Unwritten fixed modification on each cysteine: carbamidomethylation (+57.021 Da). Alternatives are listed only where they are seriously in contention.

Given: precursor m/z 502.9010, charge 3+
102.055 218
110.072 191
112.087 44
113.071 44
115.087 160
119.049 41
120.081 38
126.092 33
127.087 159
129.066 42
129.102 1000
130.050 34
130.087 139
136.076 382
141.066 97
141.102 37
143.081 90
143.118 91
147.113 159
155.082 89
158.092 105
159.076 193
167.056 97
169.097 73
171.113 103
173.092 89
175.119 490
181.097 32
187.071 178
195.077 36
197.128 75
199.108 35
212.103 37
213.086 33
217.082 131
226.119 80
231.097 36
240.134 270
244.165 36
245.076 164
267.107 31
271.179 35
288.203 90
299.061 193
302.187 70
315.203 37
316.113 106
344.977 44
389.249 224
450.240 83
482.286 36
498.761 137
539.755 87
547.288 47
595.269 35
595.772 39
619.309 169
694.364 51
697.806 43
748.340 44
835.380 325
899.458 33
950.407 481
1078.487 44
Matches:
#1 IGEEKDSEDDTIR, confident, 99%
Mods: none | Calculated monoisotopic mass: 1505.6845 Da | Precursor mass error: -2.2 ppm | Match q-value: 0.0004 | Source protein: Type III pantothenate kinase (PHATRDRAFT_50570, B7GEI7) | Residues: 437-449 | Protein's organism: Phaeodactylum tricornutum | Measured neutral mass: 1505.681 Da | Residues whose order the peaks leave open: I1-G2
Annotation: {"175.119": "y1 +R", "288.203": "y2 +I", "389.249": "y3 +T", "619.309": "y5 +DD", "748.340": "y6 +E", "835.380": "y7 +S", "950.407": "y8 +D", "539.755": "y9^2+ +K", "171.113": "b2 +IG", "158.092": "y1-NH3", "271.179": "y2-NH3", "595.269": "y10-H2O^2+", "143.118": "a2", "316.113": "GEE internal", "102.055": "immonium E", "112.087": "immonium R-NH3", "595.772": "y10-H2O^2+ M+1"}

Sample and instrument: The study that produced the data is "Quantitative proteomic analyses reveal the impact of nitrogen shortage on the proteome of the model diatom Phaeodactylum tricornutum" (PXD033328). Sample: Phaeodactylum tricornutum. Recorded for this sample: strain: Pt1 CCMP2561; material: cells; time: 7 days. Protein cleavage by trypsin. MS/MS on Q Exactive HF, fragmentation by HCD.